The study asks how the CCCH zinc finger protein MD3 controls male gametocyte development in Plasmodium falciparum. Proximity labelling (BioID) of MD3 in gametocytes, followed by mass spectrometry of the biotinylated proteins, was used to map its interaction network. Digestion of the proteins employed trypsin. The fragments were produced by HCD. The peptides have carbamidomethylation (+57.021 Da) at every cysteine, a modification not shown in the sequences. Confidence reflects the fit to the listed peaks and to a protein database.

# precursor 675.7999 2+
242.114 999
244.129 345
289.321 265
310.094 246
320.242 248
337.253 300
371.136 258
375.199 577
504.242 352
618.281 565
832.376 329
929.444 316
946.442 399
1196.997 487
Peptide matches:
- (+42.01)-AQYNDVNENNK (0.99)
Chemical formula: C55H83N17O23
Theoretical neutral mass: 1349.5848 Da
Precursor error: +0.4 ppm
Matched intensity: 63%
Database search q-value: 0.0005
Neutral mass: 1349.585 Da
Residues whose order the peaks leave open: A1-Q2, D5-V6, N9-K11
Assigned peaks: 242.114 = b2 | 244.129 = y2-NH3 | 375.199 = y3 | 504.242 = y4 | 618.281 = y5 | 832.376 = y7 | 946.442 = y8